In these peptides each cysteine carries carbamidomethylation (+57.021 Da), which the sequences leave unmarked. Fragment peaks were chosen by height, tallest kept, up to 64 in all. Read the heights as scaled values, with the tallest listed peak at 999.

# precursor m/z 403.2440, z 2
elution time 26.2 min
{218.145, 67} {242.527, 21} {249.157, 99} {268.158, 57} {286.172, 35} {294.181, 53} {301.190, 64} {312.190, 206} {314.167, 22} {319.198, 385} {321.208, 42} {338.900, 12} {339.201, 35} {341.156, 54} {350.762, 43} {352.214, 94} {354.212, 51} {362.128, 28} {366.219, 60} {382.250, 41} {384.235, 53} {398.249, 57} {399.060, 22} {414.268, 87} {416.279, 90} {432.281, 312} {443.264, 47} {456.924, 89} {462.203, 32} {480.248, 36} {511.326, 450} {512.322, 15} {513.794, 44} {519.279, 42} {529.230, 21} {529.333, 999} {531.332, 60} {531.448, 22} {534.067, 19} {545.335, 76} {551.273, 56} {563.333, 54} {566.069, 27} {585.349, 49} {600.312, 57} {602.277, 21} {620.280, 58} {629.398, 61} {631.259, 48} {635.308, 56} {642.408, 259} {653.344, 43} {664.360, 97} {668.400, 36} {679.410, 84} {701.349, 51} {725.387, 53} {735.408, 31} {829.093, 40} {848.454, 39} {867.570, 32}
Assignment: YIPLTAK
ID confidence: firm, 98%
Precursor mass error: -1.4 ppm
Intensity explained: 55%
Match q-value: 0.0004
Measured neutral mass: 804.473 Da
Matched peaks: 249.16: a2, 294.18: int(PLT-H2O), 301.19: y3-H2O, 312.19: int(PLT), 319.20: y3, 414.27: y4-H2O, 432.28: y4, 511.33: y5-H2O, 529.33: y5, 642.41: y6

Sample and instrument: The sample was digested using trypsin. Spectrometer: timsTOF Pro.